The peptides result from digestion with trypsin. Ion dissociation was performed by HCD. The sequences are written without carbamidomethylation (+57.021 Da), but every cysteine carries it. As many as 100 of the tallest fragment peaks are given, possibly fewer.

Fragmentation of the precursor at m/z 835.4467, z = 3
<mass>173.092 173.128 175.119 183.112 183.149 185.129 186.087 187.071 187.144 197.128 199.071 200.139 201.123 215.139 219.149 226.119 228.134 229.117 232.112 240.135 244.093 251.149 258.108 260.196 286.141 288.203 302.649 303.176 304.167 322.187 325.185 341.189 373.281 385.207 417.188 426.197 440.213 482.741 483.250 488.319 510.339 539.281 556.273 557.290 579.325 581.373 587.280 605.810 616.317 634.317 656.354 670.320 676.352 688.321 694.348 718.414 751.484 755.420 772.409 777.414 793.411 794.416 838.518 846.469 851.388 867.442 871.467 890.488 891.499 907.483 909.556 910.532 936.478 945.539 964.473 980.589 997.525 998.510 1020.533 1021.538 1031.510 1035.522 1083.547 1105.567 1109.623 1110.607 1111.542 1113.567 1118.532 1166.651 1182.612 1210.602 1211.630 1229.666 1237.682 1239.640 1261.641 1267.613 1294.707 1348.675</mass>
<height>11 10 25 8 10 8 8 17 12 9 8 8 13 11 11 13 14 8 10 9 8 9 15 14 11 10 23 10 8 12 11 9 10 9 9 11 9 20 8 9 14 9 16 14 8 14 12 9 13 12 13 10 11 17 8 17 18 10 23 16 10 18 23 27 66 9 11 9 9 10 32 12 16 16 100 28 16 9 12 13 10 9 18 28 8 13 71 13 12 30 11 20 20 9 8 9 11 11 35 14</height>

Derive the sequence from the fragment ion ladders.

From precursor m/z 835.4467 and charge 3+, the neutral mass comes to 2503.318 Da.

The y ladder begins at 19.018 (water plus a proton) and is read from the C-terminus:
y2 260.196: +241.178 = a gap consistent with K + L/I
y3 373.281: +113.085 = L/I
y4 510.339: +137.058 = H
y5 581.373: +71.034 = A
y7 751.484: +170.111 = a gap consistent with A + V, or G + L/I
y8 838.518: +87.034 = S
y9 909.556: +71.038 = A
y10 980.589: +71.033 = A
y11 1109.623: +129.034 = E
y12 1166.651: +57.028 = G
y13 1237.682: +71.031 = A
y14 1294.707: +57.025 = G
Beyond the last y ion, up to the whole peptide (MH+): 1209.62 = a gap, not read here

b series (read from the N-terminus; start 1.007, a proton):
b? 587.280: +586.273 = a gap, not read here
b? 688.321: +101.041 = T
b? 851.388: +163.067 = Y
b? 964.473: +113.085 = L/I
b? 1111.542: +147.069 = F
b? 1210.602: +99.060 = V
b? 1267.613: +57.011 = G

Sequence with mass gaps: [586.273 Da]TYLFVGAGEAAS[170.111 Da]AHL[241.178 Da]. Leu and Ile weigh the same, so both are written L.

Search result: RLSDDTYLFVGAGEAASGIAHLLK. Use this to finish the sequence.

RLSDD accounts for the 586.273 gap (calc. 586.271).
GI accounts for the 170.111 gap (calc. 170.106).
LK accounts for the 241.178 gap (calc. 241.179).
Total: 2503.307 Da calculated, 2503.318 Da from the precursor.

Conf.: 0.99
Fragment assignments: 260.196 (y(2)); 373.281 (y(3)); 187.144 (y(3) 2+); 510.339 (y(4)); 581.373 (y(5)); 751.484 (y(7)); 838.518 (y(8)); 909.556 (y(9)); 980.589 (y(10)); 1109.623 (y(11)); 1166.651 (y(12)); 1237.682 (y(13)); 1294.707 (y(14)); 587.280 (b(5)); 688.321 (b(6)); 851.388 (b(7)); 426.197 (b(7) 2+); 964.473 (b(8)); 482.741 (b(8) 2+); 1111.542 (b(9)); 556.273 (b(9) 2+); 1210.602 (b(10)); 605.810 (b(10) 2+); 1267.613 (b(11)); 634.317 (b(11) 2+); 670.320 (b(6)-H2O); 417.188 (b(7)-H2O 2+); 936.478 (a(8)); 1083.547 (a(9)); 1182.612 (a(10)); 1239.640 (a(11)); 173.128 (int(LS-CO)); 183.112 (int(LS-H2O)); 185.129 (int(IA)); 186.087 (int(GAG)); 187.071 (int(GE)); 201.123 (int(LS)); 228.134 (int(VGA)); 251.149 (int(HL)); 258.108 (int(AGE)); 304.167 (int(FVG)); 322.187 (int(IAH))